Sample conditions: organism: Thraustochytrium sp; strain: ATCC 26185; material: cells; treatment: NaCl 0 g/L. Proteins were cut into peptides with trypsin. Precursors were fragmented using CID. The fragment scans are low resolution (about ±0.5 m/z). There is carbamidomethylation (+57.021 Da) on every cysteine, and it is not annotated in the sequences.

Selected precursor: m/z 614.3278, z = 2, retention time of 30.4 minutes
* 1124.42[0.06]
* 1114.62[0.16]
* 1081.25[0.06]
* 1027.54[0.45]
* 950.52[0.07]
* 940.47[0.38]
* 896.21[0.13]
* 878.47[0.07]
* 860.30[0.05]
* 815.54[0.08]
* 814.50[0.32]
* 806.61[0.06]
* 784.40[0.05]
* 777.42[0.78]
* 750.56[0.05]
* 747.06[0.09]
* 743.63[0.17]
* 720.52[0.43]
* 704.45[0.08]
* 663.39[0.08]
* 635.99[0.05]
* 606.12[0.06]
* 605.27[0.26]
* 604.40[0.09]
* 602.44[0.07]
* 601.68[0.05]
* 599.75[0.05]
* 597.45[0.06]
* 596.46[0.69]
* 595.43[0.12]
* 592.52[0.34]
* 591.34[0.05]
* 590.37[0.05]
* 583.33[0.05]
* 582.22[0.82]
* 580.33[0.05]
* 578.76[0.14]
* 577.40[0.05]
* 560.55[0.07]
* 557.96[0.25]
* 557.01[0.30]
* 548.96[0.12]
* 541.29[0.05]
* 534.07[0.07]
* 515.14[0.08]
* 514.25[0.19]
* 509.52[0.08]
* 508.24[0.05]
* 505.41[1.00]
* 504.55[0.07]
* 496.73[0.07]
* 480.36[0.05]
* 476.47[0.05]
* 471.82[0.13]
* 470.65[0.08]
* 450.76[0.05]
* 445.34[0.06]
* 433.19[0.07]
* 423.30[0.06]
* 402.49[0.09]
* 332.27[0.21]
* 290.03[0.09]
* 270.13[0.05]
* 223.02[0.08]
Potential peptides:
1. ISSYGGAFIGQK	firm, 99%
Modifications: none
Elemental formula: C56H86N14O17
Error: +9.4 ppm
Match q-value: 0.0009
Measured neutral mass: 1226.641 Da
Explained peaks: b3-H2O (270.13) | y3 (332.27) | a4 (423.30) | b4-H2O (433.19) | y4 (445.34) | a5 (480.36) | y10-H2O^2 (505.41) | b5 (508.24) | y10^2 (514.25) | y11-H2O^2 (548.96) | y5 (592.52) | parent-H2O^2 (605.27) | y6 (663.39) | y7 (720.52) | y8 (777.42) | b9-H2O (878.47) | y9 (940.47) | y10 (1027.54) | y11 (1114.62)